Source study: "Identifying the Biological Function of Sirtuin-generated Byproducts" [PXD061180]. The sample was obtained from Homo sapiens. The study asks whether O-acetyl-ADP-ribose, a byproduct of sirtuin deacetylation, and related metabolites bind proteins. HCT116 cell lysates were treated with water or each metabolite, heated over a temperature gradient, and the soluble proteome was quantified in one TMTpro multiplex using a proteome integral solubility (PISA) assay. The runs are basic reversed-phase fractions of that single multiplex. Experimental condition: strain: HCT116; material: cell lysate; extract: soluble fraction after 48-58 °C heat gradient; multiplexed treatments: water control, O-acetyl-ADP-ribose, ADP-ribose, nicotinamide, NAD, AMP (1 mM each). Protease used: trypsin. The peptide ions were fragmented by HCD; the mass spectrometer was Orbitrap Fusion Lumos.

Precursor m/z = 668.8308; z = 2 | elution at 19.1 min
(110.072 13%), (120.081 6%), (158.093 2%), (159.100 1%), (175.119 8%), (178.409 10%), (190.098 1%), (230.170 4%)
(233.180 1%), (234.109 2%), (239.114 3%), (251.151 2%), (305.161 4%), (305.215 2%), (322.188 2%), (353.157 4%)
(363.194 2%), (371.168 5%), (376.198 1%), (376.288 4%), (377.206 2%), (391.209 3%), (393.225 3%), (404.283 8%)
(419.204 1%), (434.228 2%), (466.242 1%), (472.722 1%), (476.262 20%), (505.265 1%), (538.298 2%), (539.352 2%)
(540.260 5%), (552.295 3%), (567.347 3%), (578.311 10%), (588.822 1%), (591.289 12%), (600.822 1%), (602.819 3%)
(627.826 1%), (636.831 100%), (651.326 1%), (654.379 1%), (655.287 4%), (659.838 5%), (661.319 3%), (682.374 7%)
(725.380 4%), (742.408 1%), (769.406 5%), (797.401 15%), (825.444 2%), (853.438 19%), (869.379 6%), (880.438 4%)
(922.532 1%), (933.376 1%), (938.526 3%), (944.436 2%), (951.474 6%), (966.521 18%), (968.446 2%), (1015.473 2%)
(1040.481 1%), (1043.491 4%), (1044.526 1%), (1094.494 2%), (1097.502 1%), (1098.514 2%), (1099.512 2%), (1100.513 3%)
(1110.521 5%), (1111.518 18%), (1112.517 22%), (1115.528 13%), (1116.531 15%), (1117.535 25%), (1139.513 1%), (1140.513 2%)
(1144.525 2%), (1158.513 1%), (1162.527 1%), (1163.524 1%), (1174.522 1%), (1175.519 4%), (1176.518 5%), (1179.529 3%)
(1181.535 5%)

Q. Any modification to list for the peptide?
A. The answer is yes: a TMTpro tag on the N-terminus and oxidation on M5.

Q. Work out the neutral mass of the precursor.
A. Taking the proton mass 1.00728 off the m/z and then multiplying by 2 gives 1335.647 Da.

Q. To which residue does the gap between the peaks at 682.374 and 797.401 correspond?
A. The separation is 115.027, consistent with aspartate (D) at residue mass 115.027.

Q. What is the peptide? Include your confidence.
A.
1) (+304.21)-VYDDM(+15.99)AFR (confident, 99%)

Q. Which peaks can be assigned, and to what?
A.
F immonium: 120.081
y(1)-NH3: 158.093
y(1): 175.119
y(2)-NH3: 305.161
tag ion: 305.215
y(2): 322.188
y(3)-NH3: 376.198
a(1): 376.288
y(3): 393.225
b(1): 404.283
y(4)-CH4SO: 476.262
a(2): 539.352
y(4): 540.260
b(2): 567.347
y(5)-CH4SO: 591.289
parent-CH4SO(2+): 636.831
a(3): 654.379
y(5): 655.287
b(3): 682.374
a(4): 769.406
b(4): 797.401
y(7)-CH4SO: 869.379
b(5)-CH4SO: 880.438
y(7): 933.376
b(5): 944.436
b(6)-CH4SO: 951.474
b(6): 1015.473
b(7)-H2O: 1144.525